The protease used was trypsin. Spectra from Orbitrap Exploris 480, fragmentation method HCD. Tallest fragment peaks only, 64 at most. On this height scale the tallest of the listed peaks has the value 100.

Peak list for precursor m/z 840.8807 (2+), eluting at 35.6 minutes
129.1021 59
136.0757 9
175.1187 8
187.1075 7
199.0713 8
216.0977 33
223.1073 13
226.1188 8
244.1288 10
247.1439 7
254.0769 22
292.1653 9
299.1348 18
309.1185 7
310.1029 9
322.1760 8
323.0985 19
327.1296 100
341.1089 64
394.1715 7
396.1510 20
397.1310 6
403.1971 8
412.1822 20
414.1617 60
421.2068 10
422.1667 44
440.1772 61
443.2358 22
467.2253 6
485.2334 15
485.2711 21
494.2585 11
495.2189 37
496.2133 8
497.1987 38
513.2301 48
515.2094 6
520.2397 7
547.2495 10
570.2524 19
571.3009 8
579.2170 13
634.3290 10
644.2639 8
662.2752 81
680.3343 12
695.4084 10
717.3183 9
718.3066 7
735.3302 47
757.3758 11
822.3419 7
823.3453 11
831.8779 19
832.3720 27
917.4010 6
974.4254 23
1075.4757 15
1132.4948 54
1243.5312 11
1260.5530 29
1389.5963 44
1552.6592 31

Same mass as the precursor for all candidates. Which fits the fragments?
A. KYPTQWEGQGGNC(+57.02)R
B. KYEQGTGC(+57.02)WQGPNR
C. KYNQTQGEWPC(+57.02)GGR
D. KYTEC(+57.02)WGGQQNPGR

Candidate B, KYEQGTGC(+57.02)WQGPNR.

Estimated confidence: 99%
Assigned peaks:
mz,ion
175.1187,y1
443.2358,y4
757.3758,y6
917.4010,y7
974.4254,y8
1075.4757,y9
1132.4948,y10
1260.5530,y11
1389.5963,y12
1552.6592,y13
292.1653,b2
421.2068,b3
1243.5312,y11-17
403.1971,b3-18
831.8779,precursor-18^2
832.3720,precursor-17^2
216.0977,GTG internal
136.0757,imm Y